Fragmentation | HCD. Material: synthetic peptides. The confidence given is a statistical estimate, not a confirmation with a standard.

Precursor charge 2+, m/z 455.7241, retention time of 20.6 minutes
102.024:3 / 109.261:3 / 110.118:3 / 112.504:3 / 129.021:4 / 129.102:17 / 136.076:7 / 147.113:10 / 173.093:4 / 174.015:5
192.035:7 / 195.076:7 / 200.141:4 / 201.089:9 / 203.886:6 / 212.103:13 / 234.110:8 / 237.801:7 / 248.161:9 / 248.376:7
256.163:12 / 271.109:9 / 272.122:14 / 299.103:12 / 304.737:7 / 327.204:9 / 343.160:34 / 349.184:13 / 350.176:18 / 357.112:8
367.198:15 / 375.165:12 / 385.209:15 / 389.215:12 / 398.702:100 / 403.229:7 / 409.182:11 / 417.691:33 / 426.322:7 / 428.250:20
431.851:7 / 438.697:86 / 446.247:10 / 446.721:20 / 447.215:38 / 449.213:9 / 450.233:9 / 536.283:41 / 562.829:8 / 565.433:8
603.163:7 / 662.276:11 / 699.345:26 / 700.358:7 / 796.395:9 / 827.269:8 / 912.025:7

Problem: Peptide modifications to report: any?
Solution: No.

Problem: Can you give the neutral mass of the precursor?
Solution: 909.434 Da. Working: subtract the proton mass 1.00728 from the m/z, then multiply by 2.

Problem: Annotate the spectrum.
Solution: y1 (147.11), y3 (389.22), y4 (536.28), y5 (699.35), y5²⁺ (350.18), y6 (796.40), y6²⁺ (398.70), b2 (212.10), b3 (375.17), y1-H2O (129.10), b2-NH3 (195.08), parent-H2O²⁺ (446.72), parent-NH3²⁺ (447.22), imm Y (136.08)

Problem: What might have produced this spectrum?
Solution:
  NPYFQNK - 95%